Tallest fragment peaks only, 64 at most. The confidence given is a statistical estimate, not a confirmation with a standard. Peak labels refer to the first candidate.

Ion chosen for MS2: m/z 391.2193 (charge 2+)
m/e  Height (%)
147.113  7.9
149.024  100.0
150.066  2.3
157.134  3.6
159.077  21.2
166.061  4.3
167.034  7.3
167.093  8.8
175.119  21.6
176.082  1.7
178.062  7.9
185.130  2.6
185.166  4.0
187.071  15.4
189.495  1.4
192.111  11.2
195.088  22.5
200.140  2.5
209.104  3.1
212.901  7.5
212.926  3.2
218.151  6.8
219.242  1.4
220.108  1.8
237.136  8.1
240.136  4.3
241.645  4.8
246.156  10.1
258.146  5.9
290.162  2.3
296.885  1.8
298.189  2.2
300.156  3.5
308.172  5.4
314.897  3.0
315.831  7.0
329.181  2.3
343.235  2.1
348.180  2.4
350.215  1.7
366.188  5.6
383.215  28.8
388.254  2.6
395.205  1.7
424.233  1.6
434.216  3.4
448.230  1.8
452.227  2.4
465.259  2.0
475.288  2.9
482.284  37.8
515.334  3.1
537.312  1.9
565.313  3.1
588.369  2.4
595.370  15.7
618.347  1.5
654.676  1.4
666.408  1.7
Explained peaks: 159.077 -> a2, 175.119 -> y1, 187.071 -> b2, 241.645 -> y4^2, 246.156 -> y2, 298.189 -> y5^2, 300.156 -> b3, 308.172 -> internal-VHA, 366.188 -> y3-NH3, 383.215 -> y3, 465.259 -> y4-NH3, 482.284 -> y4, 595.370 -> y5, 666.408 -> y6
Best hit: DALVHAR [confident, 99%]
Monoisotopic mass: 780.4242 Da
Precursor error: -0.2 ppm
Bonds covered: 6 of 6
Order taken from the database: none

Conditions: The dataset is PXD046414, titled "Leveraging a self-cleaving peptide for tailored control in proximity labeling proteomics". In terms of species, the sample is from Homo sapiens. Sample details: material: cells; extract: streptavidin pull-down of biotinylated proteins. The digestion used trypsin. Instrument of acquisition: Q Exactive HF. The software merged each recognised isotope cluster into one peak at charge 1.